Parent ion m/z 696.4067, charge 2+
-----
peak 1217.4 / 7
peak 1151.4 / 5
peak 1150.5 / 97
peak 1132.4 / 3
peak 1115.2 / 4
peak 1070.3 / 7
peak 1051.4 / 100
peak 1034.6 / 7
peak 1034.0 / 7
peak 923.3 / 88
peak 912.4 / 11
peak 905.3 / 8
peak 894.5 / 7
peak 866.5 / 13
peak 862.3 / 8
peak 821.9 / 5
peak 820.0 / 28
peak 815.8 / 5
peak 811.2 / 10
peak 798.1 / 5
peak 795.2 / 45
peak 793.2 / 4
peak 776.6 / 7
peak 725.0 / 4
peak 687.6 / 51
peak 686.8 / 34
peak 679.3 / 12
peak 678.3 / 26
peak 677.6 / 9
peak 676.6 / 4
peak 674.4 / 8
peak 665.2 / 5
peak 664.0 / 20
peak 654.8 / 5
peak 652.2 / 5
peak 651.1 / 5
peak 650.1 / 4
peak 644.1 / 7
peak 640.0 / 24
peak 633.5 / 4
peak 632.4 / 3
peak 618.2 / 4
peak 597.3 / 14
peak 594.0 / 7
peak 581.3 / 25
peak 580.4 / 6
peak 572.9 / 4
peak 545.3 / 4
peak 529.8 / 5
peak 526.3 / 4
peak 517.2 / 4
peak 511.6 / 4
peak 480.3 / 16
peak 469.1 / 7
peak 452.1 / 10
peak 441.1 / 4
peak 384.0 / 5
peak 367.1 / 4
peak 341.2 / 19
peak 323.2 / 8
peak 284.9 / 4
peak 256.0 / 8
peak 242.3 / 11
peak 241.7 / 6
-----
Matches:
1. LKVQGATLTGTFR - 99%
Formula: C62H106N18O18
Matched intensity: 62%
Protein match: Ribonuclease R (rnr, A0A2T5IN73)
Organism: Trichococcus patagoniensis
Order taken from the database: T7-L8, G10-R13
Fragment assignments:
b2+: 242.3
b3-H2O+: 323.2
b3+: 341.2
b4-NH3+: 452.1
b4+: 469.1
y4+: 480.3
y5+: 581.3
b6+: 597.3
y12++: 640.0
precursor-H2O++: 687.6
y7+: 795.2
y8+: 866.5
b9-H2O+: 894.5
y9-H2O+: 905.3
b9+: 912.4
y9+: 923.3
y10+: 1051.4
y11+: 1150.5
y11+ isotope: 1151.4

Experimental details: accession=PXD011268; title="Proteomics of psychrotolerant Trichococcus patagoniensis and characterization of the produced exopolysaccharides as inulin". Sample organism: Trichococcus patagoniensis. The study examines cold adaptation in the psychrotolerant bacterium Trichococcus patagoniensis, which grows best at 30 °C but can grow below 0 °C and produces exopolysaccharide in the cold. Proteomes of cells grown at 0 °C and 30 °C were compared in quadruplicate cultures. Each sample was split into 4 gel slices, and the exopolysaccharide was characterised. Sample conditions: strain: DSM 18806T; material: cells; treatment: growth at 0 °C; extract: French press lysate, in-gel tryptic digest; fraction: gel slice b. Proteins were proteolysed with trypsin. Tandem mass spectra were obtained on LTQ Orbitrap by means of CID fragmentation. The fragment scans are low resolution (about ±0.5 m/z).